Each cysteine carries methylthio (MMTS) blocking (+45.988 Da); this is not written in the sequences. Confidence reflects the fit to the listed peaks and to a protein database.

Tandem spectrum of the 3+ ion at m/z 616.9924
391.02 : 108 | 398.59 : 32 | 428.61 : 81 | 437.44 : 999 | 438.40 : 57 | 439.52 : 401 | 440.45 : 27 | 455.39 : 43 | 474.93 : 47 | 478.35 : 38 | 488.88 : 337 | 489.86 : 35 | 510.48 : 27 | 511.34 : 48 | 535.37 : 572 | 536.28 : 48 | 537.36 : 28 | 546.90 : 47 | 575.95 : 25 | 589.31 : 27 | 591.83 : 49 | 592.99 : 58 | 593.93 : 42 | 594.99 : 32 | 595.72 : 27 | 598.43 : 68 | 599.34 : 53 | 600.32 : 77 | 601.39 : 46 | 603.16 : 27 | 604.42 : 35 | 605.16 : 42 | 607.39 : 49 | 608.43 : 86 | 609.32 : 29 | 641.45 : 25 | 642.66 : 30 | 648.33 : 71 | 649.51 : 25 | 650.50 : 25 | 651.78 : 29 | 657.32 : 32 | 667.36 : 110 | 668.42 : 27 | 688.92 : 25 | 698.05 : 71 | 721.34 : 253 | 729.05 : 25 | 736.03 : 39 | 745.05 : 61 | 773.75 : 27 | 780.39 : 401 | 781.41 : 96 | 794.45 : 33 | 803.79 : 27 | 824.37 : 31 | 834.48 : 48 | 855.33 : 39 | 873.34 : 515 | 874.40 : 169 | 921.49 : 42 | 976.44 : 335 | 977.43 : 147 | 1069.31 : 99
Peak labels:
- b7^2+, 391.02
- y7^2+, 437.44
- b8^2+, 439.52
- b9^2+, 488.88
- y9^2+, 535.37
- y5, 648.33
- b6, 667.36
- b6 isotope, 668.42
- b7, 780.39
- b7 isotope, 781.41
- y7, 873.34
- y7 isotope, 874.40
- b9, 976.44
- b9 isotope, 977.43
- y9, 1069.31
Likeliest peptide: RGLQPDIPVPQTWGER - 0.99
Mods: none
Formula: C82H129N25O24
Matched intensity: 66%
Bond coverage: 5 of 15
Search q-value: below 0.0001

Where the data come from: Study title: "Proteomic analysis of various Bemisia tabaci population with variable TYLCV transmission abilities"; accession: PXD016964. Derived from Bemisia tabaci. Digestion: trypsin. The measurements were made on LTQ Orbitrap Velos. Low-resolution MS/MS; allow 0.5 m/z on fragment masses.